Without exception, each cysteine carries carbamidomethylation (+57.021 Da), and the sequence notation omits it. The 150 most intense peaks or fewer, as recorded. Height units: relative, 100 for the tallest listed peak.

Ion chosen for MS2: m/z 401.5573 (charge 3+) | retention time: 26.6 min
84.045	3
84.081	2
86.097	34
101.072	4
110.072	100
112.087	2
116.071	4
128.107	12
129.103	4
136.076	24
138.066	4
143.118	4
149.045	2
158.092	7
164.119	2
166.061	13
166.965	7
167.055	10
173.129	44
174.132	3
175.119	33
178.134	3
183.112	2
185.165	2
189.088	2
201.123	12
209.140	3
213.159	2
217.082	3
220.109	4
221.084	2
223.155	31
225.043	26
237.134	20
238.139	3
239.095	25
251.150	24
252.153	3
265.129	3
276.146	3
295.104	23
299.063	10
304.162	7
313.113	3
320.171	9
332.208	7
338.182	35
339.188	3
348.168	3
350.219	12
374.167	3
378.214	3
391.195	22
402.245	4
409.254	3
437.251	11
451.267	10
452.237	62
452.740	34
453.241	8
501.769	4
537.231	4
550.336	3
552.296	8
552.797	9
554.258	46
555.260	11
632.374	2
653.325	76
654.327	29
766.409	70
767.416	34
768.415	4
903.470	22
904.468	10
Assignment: VTVHLVYSER
Confidence: 99%
Chemical formula: C54H87N15O16
Theoretical neutral mass: 1201.6455 Da
Precursor mass error: +3.8 ppm
Cleavages seen: 9 of 9
Neutral mass: 1201.650 Da
Order not fixed by the main ion series: none
Peak annotations:
84.045,imm E-H2O
86.097,imm L/I
110.072,imm H
112.087,imm R-NH3
136.076,imm Y
158.092,y1-NH3
173.129,a2
174.132,a2 isotope
175.119,y1
183.112,b2-H2O
185.165,internal LV-CO
189.088,internal SE-CO
201.123,b2
209.140,internal VH-CO
213.159,internal LV
217.082,internal SE
223.155,internal HL-CO
237.134,internal VH
238.139,internal VH isotope
251.150,internal HL
252.153,internal HL isotope
304.162,y2
320.171,internal TVH-H2O
338.182,internal TVH
339.188,internal TVH isotope
350.219,internal VHL
374.167,y3-NH3
391.195,y3
409.254,a4
437.251,b4
451.267,internal TVHL
452.237,y7 2+
452.740,y7 2+ isotope
453.241,y7 2+ 2nd isotope
501.769,y8 2+
537.231,y4-NH3
550.336,b5
552.296,y9 2+
552.797,y9 2+ isotope
554.258,y4
555.260,y4 isotope
653.325,y5
654.327,y5 isotope
766.409,y6
767.416,y6 isotope
768.415,y6 2nd isotope
903.470,y7
904.468,y7 isotope

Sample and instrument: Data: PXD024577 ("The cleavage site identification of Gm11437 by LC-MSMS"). Derived from Mus musculus. Sample details: strain: Sf9 cells; material: purified protein from culture medium (gel band); genotype: expression of mouse Gm11437-FLAG-His; extract: in-gel digestion. Protein cleavage by trypsin. Acquired on Q Exactive.